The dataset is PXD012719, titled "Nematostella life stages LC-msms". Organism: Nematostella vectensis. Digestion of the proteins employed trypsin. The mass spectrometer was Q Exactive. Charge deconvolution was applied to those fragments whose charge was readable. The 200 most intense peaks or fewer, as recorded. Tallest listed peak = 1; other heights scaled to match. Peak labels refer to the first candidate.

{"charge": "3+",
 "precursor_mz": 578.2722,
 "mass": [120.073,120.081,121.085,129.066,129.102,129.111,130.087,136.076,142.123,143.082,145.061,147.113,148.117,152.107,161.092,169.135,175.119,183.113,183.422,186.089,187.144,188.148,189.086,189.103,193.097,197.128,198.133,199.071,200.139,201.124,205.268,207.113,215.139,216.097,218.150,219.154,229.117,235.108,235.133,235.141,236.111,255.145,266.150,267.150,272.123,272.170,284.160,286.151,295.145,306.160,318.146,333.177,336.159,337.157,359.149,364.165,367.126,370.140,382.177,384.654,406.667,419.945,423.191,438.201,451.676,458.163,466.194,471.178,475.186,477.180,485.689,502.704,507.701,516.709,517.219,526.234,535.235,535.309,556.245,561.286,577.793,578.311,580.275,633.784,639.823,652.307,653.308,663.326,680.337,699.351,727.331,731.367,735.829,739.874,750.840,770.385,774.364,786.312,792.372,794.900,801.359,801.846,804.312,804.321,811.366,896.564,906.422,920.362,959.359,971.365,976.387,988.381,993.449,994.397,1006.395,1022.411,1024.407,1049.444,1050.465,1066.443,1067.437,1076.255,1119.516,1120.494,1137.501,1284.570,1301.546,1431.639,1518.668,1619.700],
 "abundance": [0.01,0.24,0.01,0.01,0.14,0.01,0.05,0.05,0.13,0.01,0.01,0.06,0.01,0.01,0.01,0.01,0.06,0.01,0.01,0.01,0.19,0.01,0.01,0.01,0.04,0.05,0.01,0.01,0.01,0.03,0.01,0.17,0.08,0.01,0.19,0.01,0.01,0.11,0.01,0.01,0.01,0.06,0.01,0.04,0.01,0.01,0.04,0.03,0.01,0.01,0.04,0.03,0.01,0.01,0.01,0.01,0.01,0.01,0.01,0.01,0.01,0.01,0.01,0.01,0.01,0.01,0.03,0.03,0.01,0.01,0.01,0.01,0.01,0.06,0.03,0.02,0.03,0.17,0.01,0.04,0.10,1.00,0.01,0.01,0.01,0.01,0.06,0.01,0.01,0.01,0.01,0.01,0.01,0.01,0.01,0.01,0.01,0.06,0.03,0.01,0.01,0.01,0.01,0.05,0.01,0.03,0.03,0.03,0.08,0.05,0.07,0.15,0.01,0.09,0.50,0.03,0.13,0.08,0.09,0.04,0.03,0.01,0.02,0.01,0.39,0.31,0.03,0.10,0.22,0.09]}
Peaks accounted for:
- y1, 147.113
- y2, 218.150
- y3, 333.177
- y5, 535.235
- y6, 663.326
- y7, 792.372
- y8, 906.422
- y9, 993.449
- y10, 1050.465
- y11, 1137.501
- y12, 1284.570
- y13, 1431.639
- y14, 1518.668
- b2, 215.139
- y1-H2O, 129.102
- y1-NH3, 130.087
- y2-H2O, 200.139
- y2-NH3, 201.124
- y7-H2O, 774.364
- y12-H2O²⁺, 633.784
- y14-H2O²⁺, 750.840
- y15-H2O²⁺, 801.359
- y15-NH3²⁺, 801.846
- b2-H2O, 197.128
- b3-H2O, 284.160
- a2, 187.144
- internal SG, 145.061
- internal TS-CO, 161.092
- internal TS, 189.086
- internal SF-CO, 207.113
- internal SF, 235.108
- internal FF-CO, 267.150
- internal FF, 295.145
- internal SFF-H2O, 364.165
- internal SFF, 382.177
- imm F, 120.081
- imm F M+1, 121.085
- y1 M+1, 148.117
- a2 M+1, 188.148
- b2-H2O M+1, 198.133
- y2 M+1, 219.154
- internal SF M+1, 236.111
Assignment: ITSFFSGSNEKSDDAK (confidence 0.99)
PTMs: none | Molecular formula: C74H113N19O29 | Calculated mass: 1731.7952 Da | Intensity explained: 41% | Cleavages seen: 13 of 15 | Organism: Nematostella vectensis